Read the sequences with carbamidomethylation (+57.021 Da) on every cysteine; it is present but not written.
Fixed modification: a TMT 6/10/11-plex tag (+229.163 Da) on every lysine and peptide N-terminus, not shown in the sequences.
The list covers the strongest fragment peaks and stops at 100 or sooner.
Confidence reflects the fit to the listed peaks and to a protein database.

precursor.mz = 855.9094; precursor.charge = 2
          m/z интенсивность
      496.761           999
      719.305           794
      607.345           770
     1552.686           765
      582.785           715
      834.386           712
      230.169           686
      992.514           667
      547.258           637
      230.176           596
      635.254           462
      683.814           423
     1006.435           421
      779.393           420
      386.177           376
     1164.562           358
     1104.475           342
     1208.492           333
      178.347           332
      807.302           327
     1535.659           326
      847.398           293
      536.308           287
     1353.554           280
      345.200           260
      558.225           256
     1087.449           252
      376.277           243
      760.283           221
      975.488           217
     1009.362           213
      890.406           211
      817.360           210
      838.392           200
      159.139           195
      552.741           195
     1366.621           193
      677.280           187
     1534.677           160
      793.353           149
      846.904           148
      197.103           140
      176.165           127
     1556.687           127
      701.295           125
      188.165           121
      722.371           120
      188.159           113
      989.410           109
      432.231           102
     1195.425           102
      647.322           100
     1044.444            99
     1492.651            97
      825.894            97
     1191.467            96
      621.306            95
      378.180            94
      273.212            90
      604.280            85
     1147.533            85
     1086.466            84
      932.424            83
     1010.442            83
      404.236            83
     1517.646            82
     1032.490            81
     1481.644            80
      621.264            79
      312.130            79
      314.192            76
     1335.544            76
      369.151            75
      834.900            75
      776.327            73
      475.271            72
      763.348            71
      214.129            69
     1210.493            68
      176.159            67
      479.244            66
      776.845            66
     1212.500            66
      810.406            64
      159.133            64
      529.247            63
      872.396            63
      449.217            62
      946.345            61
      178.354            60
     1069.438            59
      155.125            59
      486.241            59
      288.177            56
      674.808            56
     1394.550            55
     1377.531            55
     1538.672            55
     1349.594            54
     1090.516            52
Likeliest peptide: DSDGDGRGDACK, firm
PTMs: only the fixed ones | Elemental formula: C61[13C]8H113N19[15N]2O27S | Calculated monoisotopic mass: 1709.8045 Da | Bonds covered: 11 of 11 | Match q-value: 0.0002 | Precursor neutral mass: 1709.804 Da
Assigned peaks:
376.277: y1
536.308: y2
607.345: y3
722.371: y4
779.393: y5
992.514: y7
496.761: y7(2+)
1164.562: y9
582.785: y9(2+)
1366.621: y11
683.814: y11(2+)
345.200: b1
432.231: b2
547.258: b3
604.280: b4
719.305: b5
776.327: b6
932.424: b7
1104.475: b9
552.741: b9(2+)
1335.544: b11
975.488: y7-NH3
1090.516: y8-NH3
1147.533: y9-NH3
1349.594: y11-NH3
674.808: y11-H2O(2+)
529.247: b3-H2O
701.295: b5-H2O
1086.466: b9-H2O
1087.449: b9-NH3
404.236: a2
846.904: precursor-H2O(2+)
847.398: precursor-NH3(2+)
214.129: int. GR
386.177: int. GDGR
230.169: cleaved tag

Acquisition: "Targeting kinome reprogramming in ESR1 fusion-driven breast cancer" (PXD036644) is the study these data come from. Species listed for the study: Homo sapiens and Mus musculus. Sample details: material: patient-derived xenograft tumor; clinical group: ER-positive breast cancer; fraction: 04. Proteins were cut into peptides with trypsin. Instrument: LTQ Orbitrap; fragmentation: HCD.